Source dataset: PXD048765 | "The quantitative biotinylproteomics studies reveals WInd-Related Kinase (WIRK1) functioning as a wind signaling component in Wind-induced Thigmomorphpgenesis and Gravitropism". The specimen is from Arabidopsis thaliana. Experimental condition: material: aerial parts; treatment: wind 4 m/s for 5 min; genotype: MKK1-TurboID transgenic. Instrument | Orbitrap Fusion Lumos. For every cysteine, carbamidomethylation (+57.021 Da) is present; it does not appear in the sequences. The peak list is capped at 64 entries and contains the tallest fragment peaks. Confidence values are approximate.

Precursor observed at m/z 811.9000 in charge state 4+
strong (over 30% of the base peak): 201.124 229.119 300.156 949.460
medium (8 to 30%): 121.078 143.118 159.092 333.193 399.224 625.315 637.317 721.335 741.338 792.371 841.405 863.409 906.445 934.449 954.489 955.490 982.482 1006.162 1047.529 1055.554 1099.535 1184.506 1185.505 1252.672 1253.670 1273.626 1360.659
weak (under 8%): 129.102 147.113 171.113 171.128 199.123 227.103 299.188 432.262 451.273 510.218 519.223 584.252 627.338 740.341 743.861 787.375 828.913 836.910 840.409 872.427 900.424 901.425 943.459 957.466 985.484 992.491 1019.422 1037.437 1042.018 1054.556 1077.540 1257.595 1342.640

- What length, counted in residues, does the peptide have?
  28 amino acid residues.

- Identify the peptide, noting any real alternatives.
  DLAVEGNEIIREACKWSPELAAACEVWK, high

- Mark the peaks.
  a2 = 201.124; b2 = 229.119; b3 = 300.156; y24^3+ = 949.460; y11 = 1273.626; y7 = 863.409; y26^3+ = 1006.162; y25^3+ = 982.482; y8 = 934.449; y6 = 792.371; y23^3+ = 906.445; y2 = 333.193; y12 = 1360.659; y5 = 721.335; internal-AV-CO = 143.118; b4 = 399.224; y9 = 1047.529; y11^2+ = 637.317; imm W = 159.092; b19^2+ = 1099.535; y1-H2O = 129.102; internal-AV = 171.113; y1 = 147.113; y14-H2O^2+ = 828.913; b24^2+ = 1342.640; internal-PE = 227.103; y3 = 432.262